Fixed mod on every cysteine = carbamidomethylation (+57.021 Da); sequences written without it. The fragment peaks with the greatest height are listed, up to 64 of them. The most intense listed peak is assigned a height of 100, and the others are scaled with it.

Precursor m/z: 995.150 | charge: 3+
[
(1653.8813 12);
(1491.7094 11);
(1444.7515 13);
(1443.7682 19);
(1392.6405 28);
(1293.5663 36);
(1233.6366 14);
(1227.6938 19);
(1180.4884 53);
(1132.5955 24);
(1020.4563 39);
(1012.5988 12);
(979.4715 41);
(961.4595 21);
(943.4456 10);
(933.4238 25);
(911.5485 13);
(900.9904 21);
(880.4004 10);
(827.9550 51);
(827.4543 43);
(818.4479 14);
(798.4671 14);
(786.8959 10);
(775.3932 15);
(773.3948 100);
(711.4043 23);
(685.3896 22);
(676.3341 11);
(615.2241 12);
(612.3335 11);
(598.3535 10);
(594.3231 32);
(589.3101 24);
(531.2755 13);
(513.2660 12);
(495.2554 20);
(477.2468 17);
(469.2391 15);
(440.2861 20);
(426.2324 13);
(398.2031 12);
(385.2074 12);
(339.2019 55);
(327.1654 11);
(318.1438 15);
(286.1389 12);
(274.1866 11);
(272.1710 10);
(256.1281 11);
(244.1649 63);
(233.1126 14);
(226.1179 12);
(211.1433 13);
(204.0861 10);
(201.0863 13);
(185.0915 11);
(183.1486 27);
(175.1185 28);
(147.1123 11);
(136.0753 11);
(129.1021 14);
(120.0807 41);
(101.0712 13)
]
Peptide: TTSQLYDAVPIQSSVVLCSCPSPSMVR via the M+1 peak - 90%
PTMs: only the fixed ones
Formula: C126H208N34O43S3
Calculated mass: 2981.4297 Da
Intensity explained: 43%
Bond coverage: 12 of 26
Stretches of unproven order: T1-L5, Y6-A8, P10-V15, P21-S22, P23-M25
Annotation: 101.0712 -> immonium Q; 136.0753 -> immonium Y; 175.1185 -> y1; 185.0915 -> b2-H2O; 274.1866 -> y2; 286.1389 -> internal DAV; 339.2019 -> internal PIQ; 426.2324 -> internal PIQS; 513.2660 -> b5-H2O; 531.2755 -> b5; 589.3101 -> y5; 612.3335 -> internal PIQSSV; 773.3948 -> y7; 880.4004 -> b8; 933.4238 -> y8; 961.4595 -> b9-H2O; 979.4715 -> b9; 1020.4563 -> y9; 1180.4884 -> y10; 1293.5663 -> y11; 1392.6405 -> y12; 1491.7094 -> precursor^2+
Likely also present: TSFPLSESQTLLSSAPVPK (2+), giving 147.1123 -> y1; 244.1649 -> y2; 440.2861 -> y4; 598.3535 -> y6; 685.3896 -> y7; 798.4671 -> y8; 911.5485 -> y9; 1012.5988 -> y10; 1227.6938 -> y12; 1443.7682 -> y14

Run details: The sample originates from Homo sapiens. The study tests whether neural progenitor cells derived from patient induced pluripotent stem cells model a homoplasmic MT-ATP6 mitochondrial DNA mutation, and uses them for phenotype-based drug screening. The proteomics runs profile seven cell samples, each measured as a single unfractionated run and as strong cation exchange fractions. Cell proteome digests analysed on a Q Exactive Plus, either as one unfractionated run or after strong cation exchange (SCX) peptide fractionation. Sample conditions: method: strong cation exchange fractionation; extract: strong cation exchange peptide fraction; fraction: SCX fraction 3. enzyme=trypsin. Method used for fragmentation: HCD.